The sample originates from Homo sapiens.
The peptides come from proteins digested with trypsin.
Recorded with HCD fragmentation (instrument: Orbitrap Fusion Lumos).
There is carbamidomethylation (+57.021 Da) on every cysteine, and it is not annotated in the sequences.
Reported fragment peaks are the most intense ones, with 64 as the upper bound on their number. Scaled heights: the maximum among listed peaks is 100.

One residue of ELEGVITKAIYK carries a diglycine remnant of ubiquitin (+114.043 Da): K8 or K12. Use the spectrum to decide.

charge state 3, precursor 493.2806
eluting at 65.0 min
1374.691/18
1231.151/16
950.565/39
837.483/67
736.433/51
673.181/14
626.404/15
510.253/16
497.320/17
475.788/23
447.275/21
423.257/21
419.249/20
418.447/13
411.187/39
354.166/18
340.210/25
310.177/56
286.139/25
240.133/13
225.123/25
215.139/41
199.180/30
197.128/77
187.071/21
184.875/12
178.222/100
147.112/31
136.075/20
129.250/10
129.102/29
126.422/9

K8 is the modified position, so the peptide reads ELEGVITK[GG]AIYK. K8 accounts for y1 at 147.112, y2 at 310.177 and y3 at 423.257, which K12 cannot do.

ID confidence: 0.99
What each peak is: y6 837.483, y2 310.177, y5 736.433, a2 215.139, b4-H2O 411.187, y7 950.565, y1 147.112, y1-H2O 129.102, b2-H2O 225.123, EGV internal 286.139, y7++ 475.788, y3 423.257, EG internal 187.071, imm(Y) 136.075, y6++ 419.249, b3-H2O 354.166, b5-H2O 510.253